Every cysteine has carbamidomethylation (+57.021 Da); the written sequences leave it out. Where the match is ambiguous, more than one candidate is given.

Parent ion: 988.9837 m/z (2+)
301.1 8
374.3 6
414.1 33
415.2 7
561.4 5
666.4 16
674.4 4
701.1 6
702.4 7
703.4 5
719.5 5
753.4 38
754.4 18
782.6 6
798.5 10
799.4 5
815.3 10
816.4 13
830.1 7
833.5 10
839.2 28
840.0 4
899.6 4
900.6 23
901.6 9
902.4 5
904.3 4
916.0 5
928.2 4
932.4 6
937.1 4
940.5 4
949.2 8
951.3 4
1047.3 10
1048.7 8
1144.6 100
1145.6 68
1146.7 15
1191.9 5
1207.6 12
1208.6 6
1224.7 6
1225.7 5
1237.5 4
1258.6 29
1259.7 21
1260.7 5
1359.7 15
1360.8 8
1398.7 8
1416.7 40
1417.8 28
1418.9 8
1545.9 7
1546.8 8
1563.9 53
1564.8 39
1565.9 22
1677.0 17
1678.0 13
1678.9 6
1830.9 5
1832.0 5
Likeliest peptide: NWIFGTNPFFSYENIK - 99%
Modifications: none | Elemental formula: C96H129N21O25 | Calculated mass: 1975.9468 Da | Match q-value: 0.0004 | Precursor neutral mass: 1975.953 Da | Order taken from the database: N1-W2, Y12-E13, N14-I15
Ions assigned: y9 = 1144.6, y9 13C = 1145.6, y13 = 1563.9, y12 = 1416.7, y13 13C = 1564.8, y6 = 753.4, b3 = 414.1, y10 = 1258.6, y14^2+ = 839.2, y12 13C = 1417.8, y7 = 900.6, y10 13C = 1259.7, y6 13C = 754.4, y14 = 1677.0, y5 = 666.4, y11 = 1359.7, y14 13C = 1678.0, b7-NH3 = 816.4, b10-NH3 = 1207.6, b7 = 833.5, b7-H2O = 815.3, y8 = 1047.3, y7 13C = 901.6, b2 = 301.1, y12-H2O = 1398.7, y13-NH3 = 1546.8, y11 13C = 1360.8, y14-H2O^2+ = 830.1, y13-H2O = 1545.9, b3 13C = 415.2, b6-NH3 = 702.4, b10-NH3 13C = 1208.6, y13^2+ = 782.6, b10 = 1224.7, y3 = 374.3, b6 = 719.5, b10 13C = 1225.7, b15 = 1830.9, b4 = 561.4, b15 13C = 1832.0

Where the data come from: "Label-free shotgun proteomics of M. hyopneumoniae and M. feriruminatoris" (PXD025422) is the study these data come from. The study covers Mesomycoplasma hyopneumoniae 232 and Mycoplasma feriruminatoris. The sample: strain: 232; material: cells; medium: Hayflick medium without glucose with 0.5% sodium pyruvate; time: 48 h growth. Digestion was done with trypsin. Mass spectrometer: LTQ Orbitrap Velos. Fragmentation method: CID. Fragments were measured at unit resolution, so match them within 0.5 m/z.